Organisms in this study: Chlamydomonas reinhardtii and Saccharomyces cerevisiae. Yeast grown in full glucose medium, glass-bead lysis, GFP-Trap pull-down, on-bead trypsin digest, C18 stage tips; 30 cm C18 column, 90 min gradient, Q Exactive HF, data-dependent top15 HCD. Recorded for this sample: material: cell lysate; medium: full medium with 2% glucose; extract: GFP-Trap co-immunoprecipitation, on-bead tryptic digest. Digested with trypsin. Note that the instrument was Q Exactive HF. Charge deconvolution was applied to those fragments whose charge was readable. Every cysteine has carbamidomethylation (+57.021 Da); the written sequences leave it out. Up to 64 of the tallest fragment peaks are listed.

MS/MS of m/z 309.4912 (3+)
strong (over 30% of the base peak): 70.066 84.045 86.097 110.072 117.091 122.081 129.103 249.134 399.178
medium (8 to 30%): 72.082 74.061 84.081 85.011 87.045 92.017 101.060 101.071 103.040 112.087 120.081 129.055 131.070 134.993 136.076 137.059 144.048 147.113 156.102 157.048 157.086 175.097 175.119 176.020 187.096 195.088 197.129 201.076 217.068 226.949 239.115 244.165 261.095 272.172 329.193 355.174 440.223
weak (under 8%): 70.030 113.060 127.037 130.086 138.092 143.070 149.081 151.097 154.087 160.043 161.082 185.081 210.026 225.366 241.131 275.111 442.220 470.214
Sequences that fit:
1. HGFGAQGPR, probability 0.99
Molecular formula: C40H59N15O11; Mass error: -0.1 ppm; Explained intensity: 30%; Bond coverage: 6 of 8; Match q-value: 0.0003; Protein match: Mannan polymerase II complex ANP1 subunit (ANP1, P32629); Location: 169-177; Organism: Saccharomyces cerevisiae; Observed mass: 925.452 Da
Fragment annotation: 175.119 -> y1 +R, 272.172 -> y2 +P, 329.193 -> y3 +G, 195.088 -> b2 +HG, 399.178 -> b4 +FG, 470.214 -> b5 +A, 440.223 -> y4-NH3, 442.220 -> a5, 70.066 -> Imm-P, 84.045 -> Imm-Q-NH3, 101.071 -> Imm-Q, 110.072 -> Imm-H, 112.087 -> Imm-R-NH3, 120.081 -> Imm-F